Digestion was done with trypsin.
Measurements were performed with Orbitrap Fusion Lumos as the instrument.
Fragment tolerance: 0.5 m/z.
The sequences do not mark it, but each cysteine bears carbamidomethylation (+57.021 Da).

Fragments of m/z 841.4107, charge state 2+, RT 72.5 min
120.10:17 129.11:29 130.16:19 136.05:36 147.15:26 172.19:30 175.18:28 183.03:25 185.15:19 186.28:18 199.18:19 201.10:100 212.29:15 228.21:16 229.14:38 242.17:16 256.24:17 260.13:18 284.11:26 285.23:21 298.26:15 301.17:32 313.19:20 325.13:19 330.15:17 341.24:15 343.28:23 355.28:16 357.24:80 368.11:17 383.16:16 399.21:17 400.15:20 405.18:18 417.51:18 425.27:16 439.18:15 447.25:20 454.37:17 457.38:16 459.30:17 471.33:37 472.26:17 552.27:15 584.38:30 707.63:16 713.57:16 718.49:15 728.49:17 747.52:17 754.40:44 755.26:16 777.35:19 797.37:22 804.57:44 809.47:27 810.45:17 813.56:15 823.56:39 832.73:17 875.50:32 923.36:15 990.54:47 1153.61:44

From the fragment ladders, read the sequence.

Converting the precursor at m/z 841.4107 (2+) to neutral mass gives 1680.807 Da.

y ions: C-terminus first, starting mass water plus a proton (19.018):
y1 147.15: +128.13 = K/Q
y2 260.13: +112.98 = L/I
y3 357.24: +97.11 = P
y4 471.33: +114.09 = N
y5 584.38: +113.05 = L/I
y6 747.52: +163.14 = Y
y7 804.57: +57.05 = G
y8 875.50: +70.93 = A
y9 990.54: +115.04 = D
y10 1153.61: +163.07 = Y
Remainder from the last y ion to MH+: 528.20 = a stretch of undetermined residues

b series, N-terminal end first, starting from the mass of a proton (1.007):
b2 229.14: +228.13 = a gap that may be D + L/I, or E + V, or M + P, or N + N (this step gives no order)
b3 343.28: +114.14 = N
b4 400.15: +56.87 = G

Across the two ladders, b 400.15 to the complement of y 1153.61: 129.06 = E

From these steps alone: <gap 228.13>NGEYDAGYLNPL(K/Q). Each L may be isoleucine.

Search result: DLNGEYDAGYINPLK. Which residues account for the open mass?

228.13 Da is DL, whose residues add up to 228.111.
The whole peptide comes to 1680.800 Da, against 1680.807 measured.

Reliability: near certain, 99%
Marked peaks:
ion	m/z
a2	201.10
y3	357.24
y9	990.54
y7	804.57
y10	1153.61
b2	229.14
y4	471.33
immonium Y	136.05
y8	875.50
y5	584.38
y1-H2O	129.11
y1	147.15
b3	343.28
b4	400.15
b3-H2O	325.13
y2	260.13
y6	747.52
b4-NH3	383.16
y2-H2O	242.17